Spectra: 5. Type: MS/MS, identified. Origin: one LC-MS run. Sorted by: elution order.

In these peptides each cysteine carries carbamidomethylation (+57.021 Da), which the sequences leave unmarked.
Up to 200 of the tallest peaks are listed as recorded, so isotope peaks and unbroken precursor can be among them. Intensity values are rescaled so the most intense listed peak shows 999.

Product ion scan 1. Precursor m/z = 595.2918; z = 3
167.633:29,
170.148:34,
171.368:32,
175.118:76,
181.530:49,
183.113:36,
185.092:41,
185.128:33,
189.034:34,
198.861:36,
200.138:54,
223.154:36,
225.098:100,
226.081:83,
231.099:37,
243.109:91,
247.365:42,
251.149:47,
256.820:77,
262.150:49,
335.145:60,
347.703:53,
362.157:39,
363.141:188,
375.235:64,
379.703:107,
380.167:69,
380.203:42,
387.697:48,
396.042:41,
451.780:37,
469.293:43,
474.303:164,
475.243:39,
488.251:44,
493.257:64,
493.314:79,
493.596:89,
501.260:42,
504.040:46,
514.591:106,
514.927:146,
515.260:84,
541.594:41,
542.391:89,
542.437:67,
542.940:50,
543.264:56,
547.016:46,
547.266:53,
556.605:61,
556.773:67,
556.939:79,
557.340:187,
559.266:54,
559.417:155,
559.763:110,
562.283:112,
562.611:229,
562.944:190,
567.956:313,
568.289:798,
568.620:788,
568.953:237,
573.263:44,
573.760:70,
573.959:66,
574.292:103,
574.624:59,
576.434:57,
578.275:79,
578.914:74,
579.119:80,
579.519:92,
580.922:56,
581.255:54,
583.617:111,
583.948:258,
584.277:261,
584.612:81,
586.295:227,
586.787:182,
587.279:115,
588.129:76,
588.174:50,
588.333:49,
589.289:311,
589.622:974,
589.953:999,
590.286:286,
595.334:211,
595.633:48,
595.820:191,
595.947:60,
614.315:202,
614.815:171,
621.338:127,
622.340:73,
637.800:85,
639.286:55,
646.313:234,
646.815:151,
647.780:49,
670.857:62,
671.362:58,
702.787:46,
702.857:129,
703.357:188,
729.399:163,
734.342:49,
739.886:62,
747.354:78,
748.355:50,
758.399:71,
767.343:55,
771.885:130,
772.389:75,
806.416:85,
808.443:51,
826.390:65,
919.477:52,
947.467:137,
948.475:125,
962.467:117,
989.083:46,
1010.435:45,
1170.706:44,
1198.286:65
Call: QNHIYQQNHM[Oxidation]VLSR
Chance of being right: 99%
Mods: oxidation on M10; Chemical formula: C75H118N26O23S; Mass error: -2.7 ppm; Explained intensity: 42%; Residues the ladder does not order: Q1-N2, Y5-N8
Marked peaks: y1 (175.118) | y2 (262.150) | y3 (375.235) | y4 (474.303) | y5 (621.338) | y6 (758.399) | y6^2 (379.703) | y10^2 (646.313) | y11^2 (702.857) | y12^3 (514.591) | b2 (243.109) | b3 (380.167) | b4 (493.257) | y5-CH4SO (557.340) | y6-CH4SO^2 (347.703) | y7-CH4SO (808.443) | y10-CH4SO^2 (614.315) | y10-NH3^2 (637.800) | y11-CH4SO^2 (670.857) | b2-H2O (225.098) | b2-NH3 (226.081) | b3-H2O (362.157) | b3-NH3 (363.141) | b4-H2O (475.243) | b5-NH3 (639.286) | b6-NH3 (767.343) | b9-H2O^2 (573.263) | b9-NH3^2 (573.760) | p-CH4SO^3 (573.959) | p-H2O^3 (589.289) | p-NH3^3 (589.622) | y6^2+i (380.203) | y12^3+i (514.927) | y12^3+2i (515.260) | p-CH4SO^3+i (574.292) | p-CH4SO^3+2i (574.624) | p-NH3^3+i (589.953) | p-NH3^3+2i (590.286) | y10-CH4SO^2+i (614.815) | y5+i (622.340) | y10^2+i (646.815) | y11-CH4SO^2+i (671.362) | y11^2+i (703.357)

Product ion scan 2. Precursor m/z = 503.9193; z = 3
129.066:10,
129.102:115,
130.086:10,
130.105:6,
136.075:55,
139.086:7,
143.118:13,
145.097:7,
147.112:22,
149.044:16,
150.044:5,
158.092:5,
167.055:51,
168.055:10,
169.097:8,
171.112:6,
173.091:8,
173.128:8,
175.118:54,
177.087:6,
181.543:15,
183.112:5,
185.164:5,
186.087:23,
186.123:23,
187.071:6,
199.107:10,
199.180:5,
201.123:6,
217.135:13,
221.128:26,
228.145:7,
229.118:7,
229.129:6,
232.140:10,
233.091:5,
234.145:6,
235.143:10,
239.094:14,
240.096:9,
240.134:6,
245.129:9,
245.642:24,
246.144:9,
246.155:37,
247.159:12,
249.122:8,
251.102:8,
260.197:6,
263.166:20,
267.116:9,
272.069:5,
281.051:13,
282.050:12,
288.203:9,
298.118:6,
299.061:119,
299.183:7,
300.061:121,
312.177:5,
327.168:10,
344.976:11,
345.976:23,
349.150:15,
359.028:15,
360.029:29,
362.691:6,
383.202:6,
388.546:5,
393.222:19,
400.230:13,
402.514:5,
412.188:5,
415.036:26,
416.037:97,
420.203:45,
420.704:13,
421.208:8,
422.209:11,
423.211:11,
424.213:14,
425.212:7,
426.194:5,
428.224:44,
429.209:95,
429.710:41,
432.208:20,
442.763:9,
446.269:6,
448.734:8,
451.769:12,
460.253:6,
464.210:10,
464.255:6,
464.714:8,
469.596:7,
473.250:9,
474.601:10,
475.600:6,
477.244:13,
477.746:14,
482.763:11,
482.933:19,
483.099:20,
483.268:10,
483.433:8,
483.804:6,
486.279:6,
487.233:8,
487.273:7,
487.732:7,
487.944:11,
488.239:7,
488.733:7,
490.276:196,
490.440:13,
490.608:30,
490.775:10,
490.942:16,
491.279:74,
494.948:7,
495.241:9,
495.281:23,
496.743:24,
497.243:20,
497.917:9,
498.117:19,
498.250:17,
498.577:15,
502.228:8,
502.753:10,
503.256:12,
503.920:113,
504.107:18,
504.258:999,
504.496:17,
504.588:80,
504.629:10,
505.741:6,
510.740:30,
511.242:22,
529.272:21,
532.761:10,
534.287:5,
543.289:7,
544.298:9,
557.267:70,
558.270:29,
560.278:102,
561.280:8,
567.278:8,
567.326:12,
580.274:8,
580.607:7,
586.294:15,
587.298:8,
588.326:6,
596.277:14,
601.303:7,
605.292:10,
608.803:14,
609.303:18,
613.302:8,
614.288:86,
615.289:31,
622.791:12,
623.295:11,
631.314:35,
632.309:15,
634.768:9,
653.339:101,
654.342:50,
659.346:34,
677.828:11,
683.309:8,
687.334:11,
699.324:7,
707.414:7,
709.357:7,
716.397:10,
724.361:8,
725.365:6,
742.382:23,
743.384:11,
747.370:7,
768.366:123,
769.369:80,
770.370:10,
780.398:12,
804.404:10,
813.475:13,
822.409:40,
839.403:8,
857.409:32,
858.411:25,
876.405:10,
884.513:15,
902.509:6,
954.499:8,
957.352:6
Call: RAAEEGKDYPFAR
Chance of being right: 99%
Mods: none; Chemical formula: C66H100N20O21; Mass error: -0.7 ppm; Explained intensity: 33%; Residues the ladder does not order: R1-A2
Marked peaks: y1 (175.118) | y2 (246.155) | y3 (393.222) | y4 (490.276) | y4^2 (245.642) | y5 (653.339) | y6 (768.366) | y7^2 (448.734) | y8^2 (477.244) | b2 (228.145) | b3 (299.183) | b4 (428.224) | b5 (557.267) | b6 (614.288) | b7 (742.382) | b8 (857.409) | b8^2 (429.209) | b9^2 (510.740) | y1-NH3 (158.092) | y2-NH3 (229.129) | y4-NH3 (473.250) | y9-H2O^2 (532.761) | b6-H2O (596.277) | b7-H2O^2 (362.691) | b8-H2O (839.403) | b8-H2O^2 (420.203) | b9-NH3^2 (502.228) | a4 (400.230) | a5 (529.272) | a6 (586.294) | p-H2O^3 (497.917) | p^3 (503.920) | internal-GKDY (464.210) | imm. Y (136.075) | y4^2+i (246.144) | y2+i (247.159) | b8-H2O^2+i (420.704) | b8-H2O^2+2i (421.208) | b8^2+i (429.710) | y8^2+i (477.746) | b9^2+i (511.242) | b5+i (558.270) | a6+i (587.298) | b6+i (615.289) | y5+i (654.342) | b7+i (743.384) | y6+i (769.369) | y6+2i (770.370) | b8+i (858.411)

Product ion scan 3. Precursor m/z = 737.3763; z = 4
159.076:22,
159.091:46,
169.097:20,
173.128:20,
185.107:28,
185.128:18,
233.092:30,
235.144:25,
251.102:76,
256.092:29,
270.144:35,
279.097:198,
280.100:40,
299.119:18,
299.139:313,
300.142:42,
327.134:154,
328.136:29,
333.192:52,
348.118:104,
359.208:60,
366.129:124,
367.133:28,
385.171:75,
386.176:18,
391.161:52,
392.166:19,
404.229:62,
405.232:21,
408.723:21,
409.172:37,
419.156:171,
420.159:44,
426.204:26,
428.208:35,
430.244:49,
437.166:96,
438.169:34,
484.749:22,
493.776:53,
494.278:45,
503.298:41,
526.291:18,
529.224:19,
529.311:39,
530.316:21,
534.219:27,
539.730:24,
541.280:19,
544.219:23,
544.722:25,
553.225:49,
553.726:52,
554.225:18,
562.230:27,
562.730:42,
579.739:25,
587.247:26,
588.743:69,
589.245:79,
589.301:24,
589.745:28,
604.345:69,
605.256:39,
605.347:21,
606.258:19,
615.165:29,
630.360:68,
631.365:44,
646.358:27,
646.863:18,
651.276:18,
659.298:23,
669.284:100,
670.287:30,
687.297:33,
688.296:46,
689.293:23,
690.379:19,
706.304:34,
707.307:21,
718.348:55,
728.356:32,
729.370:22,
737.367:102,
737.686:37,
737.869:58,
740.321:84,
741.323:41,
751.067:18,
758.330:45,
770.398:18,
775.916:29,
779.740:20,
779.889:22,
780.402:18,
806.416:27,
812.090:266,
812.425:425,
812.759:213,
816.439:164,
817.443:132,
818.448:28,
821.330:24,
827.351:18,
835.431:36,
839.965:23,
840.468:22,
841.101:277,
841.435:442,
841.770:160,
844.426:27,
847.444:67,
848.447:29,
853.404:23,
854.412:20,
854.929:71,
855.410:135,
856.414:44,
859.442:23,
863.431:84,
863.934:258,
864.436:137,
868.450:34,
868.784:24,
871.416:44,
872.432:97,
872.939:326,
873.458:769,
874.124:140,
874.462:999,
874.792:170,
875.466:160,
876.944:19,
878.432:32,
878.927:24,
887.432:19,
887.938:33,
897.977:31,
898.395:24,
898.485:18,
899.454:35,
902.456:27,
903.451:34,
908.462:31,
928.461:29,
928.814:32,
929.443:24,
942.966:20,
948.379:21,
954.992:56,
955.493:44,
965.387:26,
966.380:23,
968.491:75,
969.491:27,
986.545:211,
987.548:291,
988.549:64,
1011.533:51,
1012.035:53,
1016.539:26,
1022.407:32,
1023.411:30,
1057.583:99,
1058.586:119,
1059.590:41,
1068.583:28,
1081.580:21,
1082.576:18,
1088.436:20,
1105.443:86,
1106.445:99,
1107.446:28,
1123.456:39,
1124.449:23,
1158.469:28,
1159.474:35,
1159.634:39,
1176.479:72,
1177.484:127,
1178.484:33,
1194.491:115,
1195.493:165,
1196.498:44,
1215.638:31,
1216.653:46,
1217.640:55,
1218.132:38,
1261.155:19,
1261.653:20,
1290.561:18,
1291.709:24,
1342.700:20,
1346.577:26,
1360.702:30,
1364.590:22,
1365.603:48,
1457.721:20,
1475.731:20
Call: YYVSPSDLLDDKTASPIILHENNVSR
Chance of being right: 90%
Mods: none; Chemical formula: C130H204N34O44; Mass error: -0.3 ppm; Explained intensity: 26%; Residues the ladder does not order: S6-L8, T13-S15, P16-I17, N22-R26
Marked peaks: y5 (589.301) | y6 (718.348) | y7 (855.410) | y7^2 (428.208) | y8 (968.491) | y8^2 (484.749) | y9 (1081.580) | y11 (1291.709) | y11^2 (646.358) | y14^2 (775.916) | y15^2 (839.965) | y17^2 (954.992) | y18^2 (1011.533) | y21^3 (779.740) | y22^2 (1217.640) | y22^3 (812.090) | y23^2 (1261.155) | y23^3 (841.101) | y24^3 (874.124) | b2 (327.134) | b3 (426.204) | a2 (299.139) | a2+i (300.142) | b2+i (328.136) | y11^2+i (646.863) | y22^3+i (812.425) | y22^3+2i (812.759) | y15^2+i (840.468) | y23^3+i (841.435) | y23^3+2i (841.770) | y7+i (856.414) | y17^2+i (955.493) | y8+i (969.491) | y18^2+i (1012.035) | y9+i (1082.576) | y22^2+i (1218.132) | y23^2+i (1261.653)

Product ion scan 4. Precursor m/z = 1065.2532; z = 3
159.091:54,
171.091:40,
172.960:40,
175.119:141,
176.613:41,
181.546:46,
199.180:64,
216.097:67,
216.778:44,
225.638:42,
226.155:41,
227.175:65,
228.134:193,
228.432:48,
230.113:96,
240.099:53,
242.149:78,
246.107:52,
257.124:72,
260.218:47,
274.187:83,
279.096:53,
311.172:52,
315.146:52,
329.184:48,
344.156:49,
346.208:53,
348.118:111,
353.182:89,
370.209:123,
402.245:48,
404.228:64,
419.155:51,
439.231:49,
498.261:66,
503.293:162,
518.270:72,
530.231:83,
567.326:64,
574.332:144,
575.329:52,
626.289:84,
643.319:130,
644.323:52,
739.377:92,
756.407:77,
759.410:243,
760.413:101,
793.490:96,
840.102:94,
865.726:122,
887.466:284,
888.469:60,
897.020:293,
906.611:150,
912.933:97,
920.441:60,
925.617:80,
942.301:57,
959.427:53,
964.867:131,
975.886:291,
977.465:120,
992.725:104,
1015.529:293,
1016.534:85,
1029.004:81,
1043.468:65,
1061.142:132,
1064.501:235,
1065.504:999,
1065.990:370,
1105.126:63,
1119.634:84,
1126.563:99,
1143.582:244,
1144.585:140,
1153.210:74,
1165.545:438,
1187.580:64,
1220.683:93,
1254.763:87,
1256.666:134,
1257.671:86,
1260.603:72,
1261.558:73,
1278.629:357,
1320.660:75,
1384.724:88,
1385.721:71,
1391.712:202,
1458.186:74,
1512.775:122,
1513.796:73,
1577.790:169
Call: LIAGNKPVSFLTAQQLQQLQQQGQATQVR
Chance of being right: 99%
Mods: none; Chemical formula: C139H233N43O43; Mass error: +0.3 ppm; Explained intensity: 29%; Residues the ladder does not order: A3-V8, S9-L16, G23-Q24
Marked peaks: y1 (175.119) | y2 (274.187) | y3 (402.245) | y4 (503.293) | y5 (574.332) | y7 (759.410) | y8 (887.466) | y9 (1015.529) | y10 (1143.582) | y11 (1256.666) | y12 (1384.724) | y13 (1512.775) | b2 (227.175) | b8 (793.490) | y10-NH3 (1126.563) | a2 (199.180) | internal-IAG (242.149) | internal-GQA (257.124) | internal-TQV-H2O (311.172) | internal-TQV (329.184) | internal-QQL (370.209) | y7+i (760.413) | y8+i (888.469) | y9+i (1016.534) | y10+i (1144.585) | y11+i (1257.671) | y12+i (1385.721)

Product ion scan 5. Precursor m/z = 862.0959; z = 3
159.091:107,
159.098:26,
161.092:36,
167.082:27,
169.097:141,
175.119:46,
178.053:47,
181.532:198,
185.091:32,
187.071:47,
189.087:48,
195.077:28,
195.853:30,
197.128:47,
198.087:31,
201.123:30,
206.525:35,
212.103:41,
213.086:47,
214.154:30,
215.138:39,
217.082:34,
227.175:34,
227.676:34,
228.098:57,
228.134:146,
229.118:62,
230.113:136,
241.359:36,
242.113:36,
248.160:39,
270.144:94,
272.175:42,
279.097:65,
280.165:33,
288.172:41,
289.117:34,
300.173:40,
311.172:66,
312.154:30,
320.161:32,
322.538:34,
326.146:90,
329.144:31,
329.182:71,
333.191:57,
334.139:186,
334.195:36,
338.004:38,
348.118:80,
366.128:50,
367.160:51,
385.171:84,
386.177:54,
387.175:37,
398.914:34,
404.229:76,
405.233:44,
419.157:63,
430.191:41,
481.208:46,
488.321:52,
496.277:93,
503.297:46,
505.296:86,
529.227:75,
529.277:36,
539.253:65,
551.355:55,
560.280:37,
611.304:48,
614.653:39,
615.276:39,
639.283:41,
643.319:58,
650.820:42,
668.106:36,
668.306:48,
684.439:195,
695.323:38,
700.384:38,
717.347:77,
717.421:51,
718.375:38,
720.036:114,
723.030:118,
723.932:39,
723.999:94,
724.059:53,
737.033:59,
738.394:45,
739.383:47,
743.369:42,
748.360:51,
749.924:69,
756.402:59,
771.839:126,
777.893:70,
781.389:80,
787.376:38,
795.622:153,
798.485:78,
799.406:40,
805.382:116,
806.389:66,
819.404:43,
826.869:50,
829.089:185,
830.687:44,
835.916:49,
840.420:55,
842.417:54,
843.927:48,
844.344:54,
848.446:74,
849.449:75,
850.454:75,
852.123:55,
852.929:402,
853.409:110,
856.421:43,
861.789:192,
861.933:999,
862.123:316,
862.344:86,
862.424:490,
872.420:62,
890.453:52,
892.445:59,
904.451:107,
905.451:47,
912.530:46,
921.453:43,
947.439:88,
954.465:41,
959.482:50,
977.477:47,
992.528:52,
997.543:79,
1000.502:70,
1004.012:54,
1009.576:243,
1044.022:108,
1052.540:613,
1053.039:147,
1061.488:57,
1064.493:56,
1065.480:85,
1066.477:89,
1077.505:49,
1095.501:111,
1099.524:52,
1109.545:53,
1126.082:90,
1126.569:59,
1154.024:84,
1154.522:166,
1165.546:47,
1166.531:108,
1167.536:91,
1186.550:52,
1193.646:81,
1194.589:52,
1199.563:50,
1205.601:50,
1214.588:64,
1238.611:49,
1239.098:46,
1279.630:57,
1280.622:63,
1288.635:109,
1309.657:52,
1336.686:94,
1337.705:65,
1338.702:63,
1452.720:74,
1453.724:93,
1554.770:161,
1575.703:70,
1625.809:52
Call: DAFFPPLHQFCTNPNNPVTVIR
Chance of being right: 90%
Mods: only the fixed ones; Chemical formula: C118H174N32O32S; Mass error: -1.3 ppm; Explained intensity: 17%; Residues the ladder does not order: D1-A2, P6-N13, P17-V18, V20-I21
Marked peaks: y1 (175.119) | y4 (488.321) | y6 (684.439) | y7 (798.485) | y8 (912.530) | y9 (1009.576) | y9^2 (505.296) | y17^2 (1004.012) | y18^2 (1052.540) | y19^2 (1126.082) | b2 (187.071) | b3 (334.139) | b4 (481.208) | b13 (1575.703) | b19^2 (1099.524) | b21^2 (1205.601) | y18-NH3^2 (1044.022) | p-NH3^3 (856.421) | internal-NPV (311.172) | internal-NPN (326.146) | y18^2+i (1053.039)

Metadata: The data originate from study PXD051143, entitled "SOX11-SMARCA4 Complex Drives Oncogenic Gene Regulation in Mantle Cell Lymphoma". The sample material stems from Homo sapiens. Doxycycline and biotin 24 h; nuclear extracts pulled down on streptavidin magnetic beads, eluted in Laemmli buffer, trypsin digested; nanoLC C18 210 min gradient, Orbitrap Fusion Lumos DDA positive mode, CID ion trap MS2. Recorded for this sample: strain: JVM2; material: nuclear protein extract; genotype: BioID2-SOX11 fusion; treatment: doxycycline 0.1 ug/mL and biotin 50 uM; time: 24 h; extract: streptavidin pull-down of biotinylated proteins. Digestion: trypsin. Fragmentation was carried out by HCD, with Orbitrap Fusion Lumos as the instrument.